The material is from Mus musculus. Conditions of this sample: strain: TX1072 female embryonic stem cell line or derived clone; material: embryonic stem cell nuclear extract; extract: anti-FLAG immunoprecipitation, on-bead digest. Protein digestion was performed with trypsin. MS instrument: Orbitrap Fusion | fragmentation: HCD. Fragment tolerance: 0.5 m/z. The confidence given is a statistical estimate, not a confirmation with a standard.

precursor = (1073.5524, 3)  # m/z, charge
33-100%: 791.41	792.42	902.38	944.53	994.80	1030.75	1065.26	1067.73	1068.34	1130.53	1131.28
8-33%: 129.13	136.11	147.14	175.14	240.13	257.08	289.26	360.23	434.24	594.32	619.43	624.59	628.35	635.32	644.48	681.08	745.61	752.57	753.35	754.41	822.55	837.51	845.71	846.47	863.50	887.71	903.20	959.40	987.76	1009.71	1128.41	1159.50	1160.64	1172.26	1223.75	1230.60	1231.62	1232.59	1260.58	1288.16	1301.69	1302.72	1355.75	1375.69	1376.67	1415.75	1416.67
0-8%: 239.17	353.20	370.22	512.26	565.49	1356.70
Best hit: VHRLEVEKQ[Deamidated]QLEEALNAAQEEEGNLAAAK
Estimated probability: 35%
Runners-up: VHRLEVEKQQ[Deamidated]LEEALNAAQEEEGNLAAAK - 30%; VHRLEVEKQQLEEALN[Deamidated]AAQEEEGNLAAAK - 15%
Protein: Cingulin (Cgn, P59242)
Labelled peaks, assuming the first: 147.14 = y1, 289.26 = y3, 360.23 = y4, 644.48 = y7, 902.38 = y9, 1159.50 = y11, 1230.60 = y12, 1301.69 = y13, 1415.75 = y14, 635.32 = b5, 863.50 = b7, 959.40 = b16++, 1030.75 = b18++, 1223.75 = b21++, 1288.16 = b22++, 129.13 = y1-H2O, 791.41 = y16-H2O++, 994.80 = b17++ or y27+++, 1067.73 = p-H2O+++, 903.20 = y9 isotope, 1160.64 = y11 isotope, 1416.67 = y14 isotope